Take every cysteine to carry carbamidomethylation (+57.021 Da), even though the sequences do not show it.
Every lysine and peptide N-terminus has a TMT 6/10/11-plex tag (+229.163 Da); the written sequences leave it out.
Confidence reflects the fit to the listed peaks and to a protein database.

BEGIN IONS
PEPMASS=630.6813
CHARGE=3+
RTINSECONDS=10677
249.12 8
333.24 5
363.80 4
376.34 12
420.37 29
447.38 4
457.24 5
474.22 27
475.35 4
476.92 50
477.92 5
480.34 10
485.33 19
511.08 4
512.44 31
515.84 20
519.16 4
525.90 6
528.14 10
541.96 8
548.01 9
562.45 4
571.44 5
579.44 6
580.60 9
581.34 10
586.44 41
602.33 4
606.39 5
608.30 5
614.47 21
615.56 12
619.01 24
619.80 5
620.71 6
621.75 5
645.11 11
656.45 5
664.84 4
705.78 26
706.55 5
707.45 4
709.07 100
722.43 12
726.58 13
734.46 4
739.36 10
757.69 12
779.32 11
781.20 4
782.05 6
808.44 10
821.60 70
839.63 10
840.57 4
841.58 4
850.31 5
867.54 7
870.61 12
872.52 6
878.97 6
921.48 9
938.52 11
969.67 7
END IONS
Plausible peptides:
1. AALLQLLAQHQPQDD (confidence 99%)
Modified residues: only the fixed ones; Chemical formula: C80[13C]4H137N22[15N]O26; Monoisotopic mass: 1889.0210 Da; Precursor mass error: +0.6 ppm; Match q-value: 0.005; Source protein: Cyclin-dependent kinase 13 (CDK13, Q14004); Residues: 1300-1314; Termini: one end was not made by the enzyme
Peak assignments: {"y2": 249.12, "b6++": 420.37, "y4-NH3": 457.24, "y4": 474.22, "y4 isotope": 475.35, "b7++": 476.92, "b3": 485.33, "b8++": 512.44, "y5": 602.33, "b10++": 645.11, "b11++": 709.07, "y6-NH3": 722.43, "b5": 726.58, "y6": 739.36, "b12++": 757.69, "b13++ or b6-H2O": 821.60, "b6": 839.63, "b6 isotope": 840.57, "y7": 867.54, "b14++": 878.97, "y8-NH3": 921.48, "y8": 938.52}

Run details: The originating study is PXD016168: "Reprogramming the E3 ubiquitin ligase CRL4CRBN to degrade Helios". The sample was prepared from Homo sapiens. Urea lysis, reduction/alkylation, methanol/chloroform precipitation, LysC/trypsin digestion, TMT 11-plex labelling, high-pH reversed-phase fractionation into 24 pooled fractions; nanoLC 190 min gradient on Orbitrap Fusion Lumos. Proteins were subjected to digestion with trypsin. Acquisition: CID on Orbitrap Fusion Lumos. Low-resolution MS/MS; allow 0.5 m/z on fragment masses.